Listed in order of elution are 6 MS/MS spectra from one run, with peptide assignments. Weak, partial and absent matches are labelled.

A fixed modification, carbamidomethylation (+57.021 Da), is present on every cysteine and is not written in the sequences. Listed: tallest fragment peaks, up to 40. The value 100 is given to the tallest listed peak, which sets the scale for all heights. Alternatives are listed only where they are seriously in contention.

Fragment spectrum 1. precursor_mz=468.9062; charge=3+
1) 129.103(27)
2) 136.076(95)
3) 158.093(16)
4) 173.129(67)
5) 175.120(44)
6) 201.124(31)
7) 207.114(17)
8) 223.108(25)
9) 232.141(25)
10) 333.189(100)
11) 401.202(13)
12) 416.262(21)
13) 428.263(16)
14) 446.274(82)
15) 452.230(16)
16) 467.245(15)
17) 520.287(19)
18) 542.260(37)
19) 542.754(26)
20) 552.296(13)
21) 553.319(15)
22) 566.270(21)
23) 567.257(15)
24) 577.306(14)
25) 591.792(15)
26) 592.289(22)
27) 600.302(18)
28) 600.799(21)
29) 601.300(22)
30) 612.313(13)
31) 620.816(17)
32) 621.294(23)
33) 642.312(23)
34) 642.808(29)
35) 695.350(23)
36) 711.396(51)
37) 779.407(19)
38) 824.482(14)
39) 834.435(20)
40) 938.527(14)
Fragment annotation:
mz,ion
136.076,immonium Y
158.093,y1-17
175.120,y1
223.108,a2
416.262,y4
520.287,y10(2+)
553.319,y5
577.306,y11(2+)
612.313,y12-17(2+)
620.816,y12(2+)
711.396,y7
824.482,y8
938.527,y9
Suggested sequence: YSNTNLGTHGAIR picked at isotope +1 - 99%
Chemical formula: C59H94N20O20
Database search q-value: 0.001
Order not fixed by the main ion series: G7-T8, G10-I12

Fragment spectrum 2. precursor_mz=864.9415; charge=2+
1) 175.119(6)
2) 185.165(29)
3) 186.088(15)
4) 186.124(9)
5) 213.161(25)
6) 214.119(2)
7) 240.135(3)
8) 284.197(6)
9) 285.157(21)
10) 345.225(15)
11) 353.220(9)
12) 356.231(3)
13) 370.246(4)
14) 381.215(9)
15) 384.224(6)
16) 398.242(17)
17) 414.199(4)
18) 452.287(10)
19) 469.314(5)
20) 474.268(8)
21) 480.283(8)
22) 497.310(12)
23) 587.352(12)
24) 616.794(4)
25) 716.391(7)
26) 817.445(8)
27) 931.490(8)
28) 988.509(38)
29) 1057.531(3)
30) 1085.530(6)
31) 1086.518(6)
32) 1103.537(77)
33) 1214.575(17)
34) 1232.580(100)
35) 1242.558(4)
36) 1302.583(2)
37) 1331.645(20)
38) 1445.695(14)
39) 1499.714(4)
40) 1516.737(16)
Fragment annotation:
mz,ion
175.119,y1
185.165,a2
186.088,int. AN
186.124,int. NV-28
213.161,b2
214.119,int. NV
284.197,b3
285.157,int. VAN
345.225,y3
370.246,a4
381.215,b4-17
384.224,int. VANV
398.242,b4
414.199,int. ANVE
469.314,a5
474.268,y4
480.283,b5-17
497.310,b5
587.352,y5
616.794,y11(2+)
716.391,y6
817.445,y7
931.490,y8
988.509,y9
1085.530,y10-18
1086.518,y10-17
1103.537,y10
1214.575,y11-18
1232.580,y11
1331.645,y12
1445.695,y13
1499.714,y14-17
1516.737,y14
Suggested sequence: LVANVEN(+0.98)GNTELEGLR - 99%
Chemical formula: C72H121N21O28
Precursor mass error: -0.3 ppm
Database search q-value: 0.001
Order not fixed by the main ion series: L1-V2, G14-L15

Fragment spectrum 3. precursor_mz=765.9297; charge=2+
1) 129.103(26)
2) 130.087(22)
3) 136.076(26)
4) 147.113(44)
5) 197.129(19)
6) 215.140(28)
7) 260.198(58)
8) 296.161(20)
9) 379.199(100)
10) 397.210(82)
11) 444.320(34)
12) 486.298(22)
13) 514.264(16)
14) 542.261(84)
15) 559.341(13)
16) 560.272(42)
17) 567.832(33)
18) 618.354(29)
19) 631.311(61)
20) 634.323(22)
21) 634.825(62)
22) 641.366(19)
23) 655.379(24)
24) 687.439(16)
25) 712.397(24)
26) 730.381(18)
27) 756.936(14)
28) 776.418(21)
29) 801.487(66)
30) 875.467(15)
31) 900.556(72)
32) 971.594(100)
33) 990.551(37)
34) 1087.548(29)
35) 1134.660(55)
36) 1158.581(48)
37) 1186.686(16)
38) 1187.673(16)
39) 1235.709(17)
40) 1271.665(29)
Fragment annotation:
mz,ion
129.103,y1-18
130.087,y1-17
147.113,y1
215.140,a2
776.418,y8
990.551,y10
1186.686,y12
Suggested sequence: EITPVTLADGTVVSK picked at isotope +1 - 55%; alternatively something else - 45%

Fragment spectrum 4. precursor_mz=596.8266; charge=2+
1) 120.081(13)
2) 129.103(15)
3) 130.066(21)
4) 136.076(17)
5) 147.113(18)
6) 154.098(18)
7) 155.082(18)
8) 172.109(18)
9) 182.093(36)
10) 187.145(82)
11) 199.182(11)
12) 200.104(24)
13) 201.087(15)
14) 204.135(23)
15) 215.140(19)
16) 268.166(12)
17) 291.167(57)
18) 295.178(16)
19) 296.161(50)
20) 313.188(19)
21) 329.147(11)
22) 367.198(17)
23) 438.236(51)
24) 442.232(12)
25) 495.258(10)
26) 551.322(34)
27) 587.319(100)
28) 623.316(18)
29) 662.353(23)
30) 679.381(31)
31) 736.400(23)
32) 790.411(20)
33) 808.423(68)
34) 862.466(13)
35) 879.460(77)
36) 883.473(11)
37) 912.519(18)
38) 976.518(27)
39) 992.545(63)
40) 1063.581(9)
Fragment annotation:
mz,ion
120.081,immonium F
129.103,y1-18
147.113,y1
172.109,a2
182.093,b2-18
200.104,b2
201.087,int. AE
204.135,y2
291.167,y3
295.178,b3-18
296.161,b3-17
313.188,b3
329.147,int. AEQ
367.198,b4-17
438.236,y4
442.232,int. LAEQ
495.258,b5-18
551.322,y5
587.319,precursor-18(2+)
623.316,b6-18
662.353,y6-17
679.381,y6
736.400,b7-18
790.411,y7-18
808.423,y7
879.460,y8
883.473,b8-18
992.545,y9
1063.581,y10
Suggested sequence: QALAEQLFSGK picked at isotope +1 - 99%
Chemical formula: C53H86N14O17
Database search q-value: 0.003
Order not fixed by the main ion series: none

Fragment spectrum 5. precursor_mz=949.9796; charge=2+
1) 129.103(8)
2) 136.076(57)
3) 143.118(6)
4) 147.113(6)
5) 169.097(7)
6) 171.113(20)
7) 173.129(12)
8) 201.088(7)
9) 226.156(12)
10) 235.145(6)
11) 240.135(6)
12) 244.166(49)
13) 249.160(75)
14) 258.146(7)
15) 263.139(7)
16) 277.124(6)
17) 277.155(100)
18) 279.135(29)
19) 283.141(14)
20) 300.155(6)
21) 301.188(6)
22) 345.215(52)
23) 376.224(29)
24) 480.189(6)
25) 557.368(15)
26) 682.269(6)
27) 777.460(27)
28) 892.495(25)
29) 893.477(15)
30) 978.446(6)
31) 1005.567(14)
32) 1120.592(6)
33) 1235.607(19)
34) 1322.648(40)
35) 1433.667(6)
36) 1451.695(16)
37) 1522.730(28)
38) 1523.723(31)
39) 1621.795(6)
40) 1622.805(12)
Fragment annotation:
mz,ion
129.103,y1-18
136.076,immonium Y
143.118,int. VA-28
147.113,y1
171.113,int. VA
201.088,int. AE
226.156,y2-18
235.145,int. YV-28
244.166,y2
249.160,a2
263.139,int. YV
277.155,b2
300.155,int. VAE
345.215,y3
376.224,b3
557.368,y5
777.460,y7
1005.567,y9
1120.592,y10
1235.607,y11
1322.648,y12
1433.667,y13-18
1451.695,y13
1522.730,y14
1523.723,y14+i
1621.795,y15
1622.805,y15+i
Suggested sequence: IYVAESDDIDGYLVTPK picked at isotope +1 - 99%
Chemical formula: C86H132N18O30
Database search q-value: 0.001
Order not fixed by the main ion series: I1-Y2, I9-D10, G11-Y12, L13-V14

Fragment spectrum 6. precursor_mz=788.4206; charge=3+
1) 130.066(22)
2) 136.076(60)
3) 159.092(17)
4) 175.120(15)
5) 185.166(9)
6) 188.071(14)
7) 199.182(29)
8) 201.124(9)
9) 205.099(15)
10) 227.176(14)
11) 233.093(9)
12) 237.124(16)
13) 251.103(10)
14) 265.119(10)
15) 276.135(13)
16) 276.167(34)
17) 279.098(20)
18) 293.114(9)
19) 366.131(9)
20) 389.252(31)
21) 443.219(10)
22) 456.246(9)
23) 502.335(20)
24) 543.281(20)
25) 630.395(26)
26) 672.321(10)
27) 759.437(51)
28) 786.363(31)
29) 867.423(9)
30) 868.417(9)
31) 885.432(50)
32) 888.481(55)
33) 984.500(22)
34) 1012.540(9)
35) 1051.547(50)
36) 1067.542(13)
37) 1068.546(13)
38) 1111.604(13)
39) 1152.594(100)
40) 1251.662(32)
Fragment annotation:
mz,ion
136.076,immonium Y
175.120,y1
199.182,a2
201.124,int. SL
227.176,b2
237.124,int. TY-28
265.119,int. TY
276.167,y2
293.114,int. YE
389.252,y3
456.246,int. PGTSL
502.335,y4
543.281,int. PGTSLS
630.395,y5
759.437,y6
888.481,y7
1012.540,b10
1051.547,y8
1068.546,y19(2+)
1111.604,b11
1152.594,y9
1251.662,y10
Suggested sequence: LLPGTSLSENVVTYEEQILTR picked at isotope +1 - 99%
Chemical formula: C104H172N26O36
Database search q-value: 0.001
Order not fixed by the main ion series: P3-N10

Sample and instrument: Protease for the digest: trypsin. The instrument in this experiment was Q Exactive; ions were fragmented by HCD.